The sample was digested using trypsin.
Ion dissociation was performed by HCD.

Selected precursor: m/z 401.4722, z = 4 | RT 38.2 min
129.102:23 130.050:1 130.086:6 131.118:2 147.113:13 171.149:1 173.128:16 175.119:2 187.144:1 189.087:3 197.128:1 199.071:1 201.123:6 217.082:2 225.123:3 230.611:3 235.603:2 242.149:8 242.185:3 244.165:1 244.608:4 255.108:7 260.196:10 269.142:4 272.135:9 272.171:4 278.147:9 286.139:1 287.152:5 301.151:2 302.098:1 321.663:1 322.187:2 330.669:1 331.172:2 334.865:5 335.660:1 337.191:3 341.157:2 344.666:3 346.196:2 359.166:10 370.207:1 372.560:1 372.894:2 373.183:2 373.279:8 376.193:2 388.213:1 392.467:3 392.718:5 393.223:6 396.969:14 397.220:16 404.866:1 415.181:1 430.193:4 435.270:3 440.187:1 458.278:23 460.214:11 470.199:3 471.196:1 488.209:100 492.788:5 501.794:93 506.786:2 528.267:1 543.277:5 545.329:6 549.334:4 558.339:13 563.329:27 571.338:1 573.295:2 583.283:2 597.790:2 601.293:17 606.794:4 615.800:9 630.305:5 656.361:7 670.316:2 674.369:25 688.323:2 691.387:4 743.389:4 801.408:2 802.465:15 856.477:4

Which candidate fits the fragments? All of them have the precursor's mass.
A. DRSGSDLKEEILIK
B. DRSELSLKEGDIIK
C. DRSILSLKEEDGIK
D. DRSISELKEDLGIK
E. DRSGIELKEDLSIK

Which one? B, DRSELSLKEGDIIK. Number of matched b and y ions: 9 for A, 22 for B, 5 for C, 11 for D and 4 for E.

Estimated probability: 0.99
Interpreted peaks:
488.209  b4+
501.794  y9++
674.369  y6+
129.102  y1-H2O+
458.278  y8++
601.293  b5+
397.220  parent-H2O++++ iso1
173.128  internal-LS-CO
802.465  y7+
396.969  parent-H2O++++
558.339  y10++
147.113  y1+
460.214  a4+
260.196  y2+
359.166  b3+
615.800  b11++
272.135  b2+
373.279  y3+
255.108  b2-NH3+
656.361  y6-H2O+
130.086  y1-NH3+
545.329  y5+
201.123  internal-LS
393.223  y7-NH3++
492.788  y9-H2O++
334.865  y9+++
244.608  b4++
606.794  b11-H2O++
430.193  internal-KEGD
549.334  y10-H2O++
344.666  b6++
470.199  b4-H2O+
242.185  y2-H2O+
189.087  internal-SE-CO
331.172  a3+
583.283  b5-H2O+
801.408  b7+
373.183  internal-RSE
573.295  a5+
372.894  y10+++ iso1
688.323  b6+
341.157  b3-H2O+
217.082  internal-SE
301.151  b5++
670.316  b6-H2O+
235.603  b4-H2O++
372.560  y10+++
335.660  b6-H2O++
187.144  y3++
415.181  internal-EGDI
286.139  internal-GDI
302.098  internal-EGD
199.071  internal-SE-H2O